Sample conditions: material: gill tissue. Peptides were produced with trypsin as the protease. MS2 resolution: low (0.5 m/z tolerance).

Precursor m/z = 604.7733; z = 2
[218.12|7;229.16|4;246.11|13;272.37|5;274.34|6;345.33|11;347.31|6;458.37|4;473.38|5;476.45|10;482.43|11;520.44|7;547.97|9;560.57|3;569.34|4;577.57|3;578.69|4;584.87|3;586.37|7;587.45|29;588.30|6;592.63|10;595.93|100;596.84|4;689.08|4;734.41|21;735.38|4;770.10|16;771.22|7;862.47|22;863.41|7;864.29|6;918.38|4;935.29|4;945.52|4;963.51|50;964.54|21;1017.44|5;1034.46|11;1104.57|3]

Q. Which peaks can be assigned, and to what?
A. 274.34 -> y2, 345.33 -> y3, 476.45 -> y4, 734.41 -> y6, 862.47 -> y7, 963.51 -> y8, 482.43 -> y8(2+), 547.97 -> y9(2+), 246.11 -> b2, 347.31 -> b3, 935.29 -> b8, 1034.46 -> b9, 587.45 -> y5-H2O, 945.52 -> y8-H2O, 229.16 -> b2-NH3, 586.37 -> b5-H2O, 918.38 -> b8-NH3, 1017.44 -> b9-NH3, 218.12 -> a2, 595.93 -> precursor-H2O(2+), 735.38 -> y6 13C, 863.41 -> y7 13C, 964.54 -> y8 13C

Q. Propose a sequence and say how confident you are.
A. NMTQEEMAVR (0.99)

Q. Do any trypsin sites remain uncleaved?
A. No missed cleavages.